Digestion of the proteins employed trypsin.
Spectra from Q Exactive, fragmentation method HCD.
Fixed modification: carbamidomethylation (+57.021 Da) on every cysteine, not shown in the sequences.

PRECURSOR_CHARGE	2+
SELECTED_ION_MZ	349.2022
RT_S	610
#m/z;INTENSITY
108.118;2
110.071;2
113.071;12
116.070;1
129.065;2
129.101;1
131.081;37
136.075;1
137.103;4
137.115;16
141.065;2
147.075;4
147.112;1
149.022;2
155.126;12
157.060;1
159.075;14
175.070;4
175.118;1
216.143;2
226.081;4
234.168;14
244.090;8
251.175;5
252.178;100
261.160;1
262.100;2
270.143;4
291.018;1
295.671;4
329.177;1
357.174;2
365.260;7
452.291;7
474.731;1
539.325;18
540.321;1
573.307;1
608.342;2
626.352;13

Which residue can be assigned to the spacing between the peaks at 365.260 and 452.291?
Gap: 87.031 | Match: serine (S) | Residue mass: 87.032

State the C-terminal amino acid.
Residue: lysine (K).

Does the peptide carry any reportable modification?
Yes. To be listed: a heavy SILAC label on K7.

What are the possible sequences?
ASSSLPK[+8.0142] (prob. 99%)

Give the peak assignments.
131.081 [a2], 137.115 [y1-H2O], 141.065 [b2-H2O], 147.075 [int(SS-CO)], 155.126 [y1], 157.060 [int(SS-H2O)], 159.075 [b2], 175.070 [int(SS)], 234.168 [y2-H2O], 244.090 [int(SSS-H2O)], 252.178 [y2], 261.160 [y5-H2O^2], 262.100 [int(SSS)], 365.260 [y3], 452.291 [y4], 539.325 [y5], 608.342 [y6-H2O], 626.352 [y6]

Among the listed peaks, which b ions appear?
b2.